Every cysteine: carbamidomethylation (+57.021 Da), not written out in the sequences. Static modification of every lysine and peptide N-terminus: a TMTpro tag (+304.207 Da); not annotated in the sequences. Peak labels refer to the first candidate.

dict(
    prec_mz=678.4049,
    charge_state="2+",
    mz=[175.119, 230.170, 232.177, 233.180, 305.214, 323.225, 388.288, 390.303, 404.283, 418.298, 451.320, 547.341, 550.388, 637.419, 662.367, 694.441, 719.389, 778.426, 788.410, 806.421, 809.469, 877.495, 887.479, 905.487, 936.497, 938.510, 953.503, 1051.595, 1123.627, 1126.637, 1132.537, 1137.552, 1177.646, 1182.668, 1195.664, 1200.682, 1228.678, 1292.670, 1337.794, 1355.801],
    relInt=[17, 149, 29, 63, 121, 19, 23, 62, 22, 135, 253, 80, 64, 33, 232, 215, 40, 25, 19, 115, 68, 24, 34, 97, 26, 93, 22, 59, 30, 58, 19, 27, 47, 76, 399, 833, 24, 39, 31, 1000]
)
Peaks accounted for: 305.21 is intact tag; 390.30 is a1; 418.30 is b1; 451.32 is y1; 547.34 is b2; 550.39 is y2; 637.42 is y3; 662.37 is b3; 694.44 is y4; 719.39 is b4; 778.43 is a5; 788.41 is b5-H2O; 806.42 is b5; 809.47 is y5; 877.50 is a6; 887.48 is b6-H2O; 905.49 is b6; 938.51 is y6; 1355.80 is p
Candidates: {"LEDGSVK": "99%"}
Chemical formula: C47[13C]14H104N10[15N]4O19 | Error: -0.1 ppm | Share of listed intensity explained: 57% | Backbone bonds with an ion: 6 of 6 | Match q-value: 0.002 | Measured neutral mass: 1354.795 Da

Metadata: The origin of the sample is Python bivittatus. Conditions of this sample: material: heart ventricle tissue; mixed: pooled feeding timepoints (TMT multiplex). Proteins were digested with trypsin. Acquisition was done on Q Exactive HF-X. Multiply charged fragments may be listed at their singly charged m/z, since the data were charge-deconvoluted.